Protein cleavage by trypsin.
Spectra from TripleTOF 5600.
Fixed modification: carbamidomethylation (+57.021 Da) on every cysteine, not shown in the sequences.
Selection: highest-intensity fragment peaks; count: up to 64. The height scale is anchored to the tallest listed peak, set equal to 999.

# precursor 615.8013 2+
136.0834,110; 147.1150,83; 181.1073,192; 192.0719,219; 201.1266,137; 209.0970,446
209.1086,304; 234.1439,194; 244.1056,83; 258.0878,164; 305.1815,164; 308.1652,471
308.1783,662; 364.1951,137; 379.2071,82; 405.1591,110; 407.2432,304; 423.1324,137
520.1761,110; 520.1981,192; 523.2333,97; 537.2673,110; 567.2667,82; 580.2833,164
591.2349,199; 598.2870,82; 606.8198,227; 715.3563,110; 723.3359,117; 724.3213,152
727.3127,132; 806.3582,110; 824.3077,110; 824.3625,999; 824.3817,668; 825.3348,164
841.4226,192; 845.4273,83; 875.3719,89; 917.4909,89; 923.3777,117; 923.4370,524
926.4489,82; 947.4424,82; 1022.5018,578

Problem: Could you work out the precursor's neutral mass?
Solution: Result 1229.588 Da; calc: (m/z − 1.00728) × 2.

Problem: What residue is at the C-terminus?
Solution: The residue is lysine (K).

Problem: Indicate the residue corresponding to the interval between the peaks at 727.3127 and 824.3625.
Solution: It works out to 97.0498, which fits proline (P) (residue mass 97.0528).

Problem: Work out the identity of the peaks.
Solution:
mz,ion
147.1150,y1 +K
234.1439,y2 +S
305.1815,y3 +A
567.2667,y5 +FD
727.3127,y6 +C
824.3625,y7 +P
923.4370,y8 +V
1022.5018,y9 +V
580.2833,y10++ +H
407.2432,b4
806.3582,y7-H2O
181.1073,a2
405.1591,int(PCF)
423.1324,int(CFD)

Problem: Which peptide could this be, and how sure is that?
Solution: AHVVPCFDASK 0.99

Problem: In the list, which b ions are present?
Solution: b4.

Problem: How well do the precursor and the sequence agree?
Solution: Calculated m/z 615.8004 implies an error of +1.4 ppm.

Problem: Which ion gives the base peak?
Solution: m/z 824.3625: y7, the last 7 residues (PCFDASK), charge 1+.